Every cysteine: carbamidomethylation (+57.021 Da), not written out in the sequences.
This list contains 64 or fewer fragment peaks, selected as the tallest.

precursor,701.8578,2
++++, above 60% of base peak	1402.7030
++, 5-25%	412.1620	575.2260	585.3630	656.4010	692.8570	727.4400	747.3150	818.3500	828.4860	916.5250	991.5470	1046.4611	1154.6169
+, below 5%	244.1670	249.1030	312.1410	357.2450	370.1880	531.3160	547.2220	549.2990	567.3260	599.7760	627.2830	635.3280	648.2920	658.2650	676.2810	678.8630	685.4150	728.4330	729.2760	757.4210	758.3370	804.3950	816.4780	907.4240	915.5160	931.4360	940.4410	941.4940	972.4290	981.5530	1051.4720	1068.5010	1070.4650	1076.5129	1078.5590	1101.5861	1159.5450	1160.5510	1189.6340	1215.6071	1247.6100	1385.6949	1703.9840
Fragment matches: 244.1670 (y2 +PK), 357.2450 (y3 +L), 585.3630 (y5 +LD), 656.4010 (y6 +A), 727.4400 (y7 +A), 828.4860 (y8 +T), 991.5470 (y9 +Y), 1154.6169 (y10 +Y), 249.1030 (b2 +[Gln->pyro-Glu]-QH), 412.1620 (b3 +Y), 575.2260 (b4 +Y), 676.2810 (b5 +T), 747.3150 (b6 +A), 818.3500 (b7 +A), 931.4360 (b8 +L), 1046.4611 (b9 +D), 1159.5450 (b10 +L), 658.2650 (b5-H2O), 692.8570 (precursor-H2O^2), 1402.7030 (precursor)
Possible peptides:
1. [Gln->pyro-Glu]-QHYYTAALDLPK (high)
Theoretical neutral mass: 1401.6929 Da | Error: +5.8 ppm | Matched intensity: 78% | Observed mass: 1401.701 Da | Order not shown by the fragments: Q1-H2, P11-K12

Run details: The sample was sourced from Phytophthora nicotianae. Recorded for this sample: material: zoospore flagella membrane fraction; time: zoospore stage; medium: V8 liquid medium, then 2% water agar for 7 days, zoospores released in water; extract: membrane-enriched (Mem-PER), SDS-PAGE gel band in-gel tryptic digest. The protease here was trypsin. Spectrometer: timsTOF Pro.